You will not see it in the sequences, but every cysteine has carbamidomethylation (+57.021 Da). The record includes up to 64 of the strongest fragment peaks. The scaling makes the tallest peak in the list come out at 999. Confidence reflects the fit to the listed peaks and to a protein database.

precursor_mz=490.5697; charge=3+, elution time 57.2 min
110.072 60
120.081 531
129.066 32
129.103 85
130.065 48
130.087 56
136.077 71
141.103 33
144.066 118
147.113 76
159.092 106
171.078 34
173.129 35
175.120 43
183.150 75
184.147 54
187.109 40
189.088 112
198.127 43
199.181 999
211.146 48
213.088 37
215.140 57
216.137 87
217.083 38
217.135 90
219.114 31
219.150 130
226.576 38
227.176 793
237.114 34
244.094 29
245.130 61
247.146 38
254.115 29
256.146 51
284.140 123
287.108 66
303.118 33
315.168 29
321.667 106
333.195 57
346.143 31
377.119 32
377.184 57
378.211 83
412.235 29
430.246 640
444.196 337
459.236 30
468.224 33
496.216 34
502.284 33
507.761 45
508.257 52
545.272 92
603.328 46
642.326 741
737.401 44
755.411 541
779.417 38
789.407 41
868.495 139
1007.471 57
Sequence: DTFVSMWTFAHK
Confidence: 99%
PTMs: none
Theoretical neutral mass: 1468.6809 Da
Precursor error: +4.3 ppm
Matched intensity: 17%
Bonds covered: 6 of 11
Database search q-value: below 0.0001
Fragment ions:
110.072	H immonium
120.081	F immonium
129.103	y1-H2O
130.087	y1-NH3
147.113	y1
159.092	W immonium
189.088	a2
217.083	b2
346.143	b3-H2O
502.284	y4
545.272	y9-NH3++
603.328	y5
789.407	y6
1007.471	y8
Looks chimeric with: LLLPDPWK/2 at m/z 491.29, with b2 227.176, y2 333.195, y3 430.246, y5 642.326, y6 755.411, y7 868.495

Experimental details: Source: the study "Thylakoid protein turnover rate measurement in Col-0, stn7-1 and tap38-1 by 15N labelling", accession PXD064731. Derived from Arabidopsis thaliana. Recorded for this sample: strain: Col-0; genotype: wild type; treatment: 15N metabolic labelling. Enzymatic digestion was performed using trypsin. Spectra were recorded on Orbitrap Exploris 240 using HCD fragmentation.